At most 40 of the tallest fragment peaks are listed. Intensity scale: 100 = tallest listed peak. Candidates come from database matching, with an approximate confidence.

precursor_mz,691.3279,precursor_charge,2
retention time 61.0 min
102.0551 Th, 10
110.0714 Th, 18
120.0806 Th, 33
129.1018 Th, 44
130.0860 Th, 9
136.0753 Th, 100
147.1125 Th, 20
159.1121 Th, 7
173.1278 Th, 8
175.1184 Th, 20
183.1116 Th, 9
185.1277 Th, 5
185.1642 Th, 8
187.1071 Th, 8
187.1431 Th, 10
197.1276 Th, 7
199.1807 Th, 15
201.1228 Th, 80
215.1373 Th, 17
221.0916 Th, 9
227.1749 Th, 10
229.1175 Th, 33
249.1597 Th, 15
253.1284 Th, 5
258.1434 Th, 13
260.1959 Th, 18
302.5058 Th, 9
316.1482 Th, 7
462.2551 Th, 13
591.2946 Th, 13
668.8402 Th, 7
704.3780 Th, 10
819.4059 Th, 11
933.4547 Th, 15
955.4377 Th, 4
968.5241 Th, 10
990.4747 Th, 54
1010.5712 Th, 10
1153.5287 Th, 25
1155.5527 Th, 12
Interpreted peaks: [(136.0753, "Imm-Y"), (201.1228, "a_2"), (990.4747, "y_9"), (129.1018, "y_1-H2O"), (229.1175, "b_2"), (1153.5287, "y_10"), (147.1125, "y_1"), (260.1959, "y_2"), (933.4547, "y_8"), (591.2946, "y_5"), (462.2551, "y_4"), (819.4059, "y_7"), (704.3780, "y_6"), (102.0551, "Imm-E"), (221.0916, "internal YG"), (130.0860, "y_1-NH3"), (316.1482, "internal SDI")]
Best hit: DLYGNDLESDIK - secure, 99%
Molecular formula: C59H92N14O24; Mass error: +0.3 ppm; Matched intensity: 64%; Protein match: Annexin (100113566, A0A7M7ITC4); Protein positions: 138-149; Taxon: Nasonia vitripennis; Residues the ladder does not order: D1-L2, S9-D10

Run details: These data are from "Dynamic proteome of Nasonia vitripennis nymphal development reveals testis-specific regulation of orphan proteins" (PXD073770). The sample under study is from Nasonia vitripennis. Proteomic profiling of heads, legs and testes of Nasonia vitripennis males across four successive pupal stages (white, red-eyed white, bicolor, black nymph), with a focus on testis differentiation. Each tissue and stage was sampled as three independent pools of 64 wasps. The protease used was trypsin. Run on Q Exactive HF.